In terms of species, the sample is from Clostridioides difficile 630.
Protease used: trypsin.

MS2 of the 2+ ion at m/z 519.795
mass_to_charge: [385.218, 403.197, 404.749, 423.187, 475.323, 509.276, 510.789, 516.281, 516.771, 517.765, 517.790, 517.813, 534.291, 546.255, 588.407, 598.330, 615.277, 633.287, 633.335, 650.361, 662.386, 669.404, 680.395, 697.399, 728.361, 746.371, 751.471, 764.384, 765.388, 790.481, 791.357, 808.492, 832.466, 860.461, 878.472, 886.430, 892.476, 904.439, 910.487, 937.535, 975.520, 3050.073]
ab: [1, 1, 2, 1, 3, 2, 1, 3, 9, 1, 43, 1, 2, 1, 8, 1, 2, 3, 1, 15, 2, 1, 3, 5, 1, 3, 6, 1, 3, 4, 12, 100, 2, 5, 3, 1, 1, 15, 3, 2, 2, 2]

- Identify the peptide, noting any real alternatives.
  1) TEGYISLKK (0.99)

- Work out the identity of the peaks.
  - 475.323: y4
- 588.407: y5 +I
- 751.471: y6 +Y
- 808.492: y7 +G
- 404.749: y7^2
- 937.535: y8 +E
- 764.384: b7
- 892.476: b8 +K
- 790.481: y7-H2O
- 546.255: b5-H2O
- 633.287: b6-H2O
- 746.371: b7-H2O
- 510.789: precursor-H2O^2

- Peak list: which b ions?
  b7 and b8.

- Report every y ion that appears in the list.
  y4, y5, y6, y7 and y8.